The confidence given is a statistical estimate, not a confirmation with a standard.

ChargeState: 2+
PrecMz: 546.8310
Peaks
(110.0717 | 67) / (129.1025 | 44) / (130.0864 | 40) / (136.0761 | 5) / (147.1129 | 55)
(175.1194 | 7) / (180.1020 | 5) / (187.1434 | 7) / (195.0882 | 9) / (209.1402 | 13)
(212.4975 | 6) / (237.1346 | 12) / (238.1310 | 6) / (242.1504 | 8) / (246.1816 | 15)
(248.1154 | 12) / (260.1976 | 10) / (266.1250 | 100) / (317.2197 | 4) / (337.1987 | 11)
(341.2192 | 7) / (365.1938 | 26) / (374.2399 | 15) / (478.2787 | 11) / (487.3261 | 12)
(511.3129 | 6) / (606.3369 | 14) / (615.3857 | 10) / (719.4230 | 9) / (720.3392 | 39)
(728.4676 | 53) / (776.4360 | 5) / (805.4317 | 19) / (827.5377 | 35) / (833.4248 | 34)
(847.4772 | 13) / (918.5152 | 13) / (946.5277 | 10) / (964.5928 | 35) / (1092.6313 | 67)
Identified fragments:
- 147.1129: y1
- 246.1816: y2
- 317.2197: y3
- 374.2399: y4
- 487.3261: y5
- 615.3857: y6
- 728.4676: y7
- 827.5377: y8
- 964.5928: y9
- 511.3129: y10^2
- 266.1250: b3
- 365.1938: b4
- 478.2787: b5
- 606.3369: b6
- 719.4230: b7
- 776.4360: b8
- 847.4772: b9
- 129.1025: y1-H2O
- 130.0864: y1-NH3
- 248.1154: b3-H2O
- 238.1310: a3
- 337.1987: a4
- 195.0882: GH internal
- 209.1402: HV-CO internal
- 237.1346: HV internal
- 242.1504: LQ internal
- 341.2192: VLQ internal
- 110.0717: imm(H)
Peptide call: AGHVLQIGAVK 99%
Molecular formula: C49H85N15O13
Theoretical neutral mass: 1091.6451 Da
Precursor error: +2.1 ppm
Bond coverage: 10 of 10
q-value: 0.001
From protein: Chorismate synthase (aroC, P31104)
Position in protein: 160-170
Protein's organism: Bacillus subtilis
Measured neutral mass: 1091.647 Da

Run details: The origin of the sample is Bacillus subtilis subsp. subtilis str. 168. The enzyme used for digestion was trypsin. Measurements were performed with Q Exactive as the instrument.